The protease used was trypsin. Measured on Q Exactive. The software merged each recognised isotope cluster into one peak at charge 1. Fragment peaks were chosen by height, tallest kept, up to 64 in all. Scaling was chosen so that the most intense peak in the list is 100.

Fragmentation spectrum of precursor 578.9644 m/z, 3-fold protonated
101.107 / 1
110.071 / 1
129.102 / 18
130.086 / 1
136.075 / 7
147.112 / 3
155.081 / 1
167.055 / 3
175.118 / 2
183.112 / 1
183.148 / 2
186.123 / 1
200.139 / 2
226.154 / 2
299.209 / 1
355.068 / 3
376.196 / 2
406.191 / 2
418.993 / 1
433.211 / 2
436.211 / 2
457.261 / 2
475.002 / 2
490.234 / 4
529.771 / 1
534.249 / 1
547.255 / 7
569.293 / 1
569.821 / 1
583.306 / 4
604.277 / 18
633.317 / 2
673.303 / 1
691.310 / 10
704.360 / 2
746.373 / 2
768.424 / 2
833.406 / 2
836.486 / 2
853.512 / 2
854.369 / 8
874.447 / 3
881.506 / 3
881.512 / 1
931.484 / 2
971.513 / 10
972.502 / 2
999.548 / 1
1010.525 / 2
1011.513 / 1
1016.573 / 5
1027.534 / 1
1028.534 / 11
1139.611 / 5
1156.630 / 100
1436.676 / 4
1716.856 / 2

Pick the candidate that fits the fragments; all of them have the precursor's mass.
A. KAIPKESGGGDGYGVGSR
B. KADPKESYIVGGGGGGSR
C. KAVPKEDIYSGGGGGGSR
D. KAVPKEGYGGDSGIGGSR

Candidate C.

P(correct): 0.99
Matched peaks: 604.277: y8, 691.310: y9, 854.369: y10, 547.255: y7, 136.075: imm(Y), 1436.676: y15, 490.234: y6, 583.306: int PKEDI, 433.211: y5, 175.118: y1, 853.512: a8, 768.424: b7, 746.373: int PKEDIY, 376.196: y4, 200.139: b2, 1027.534: b9-17, 881.512: b8, 101.107: a1, 299.209: b3, 673.303: y9-18, 183.112: b2-17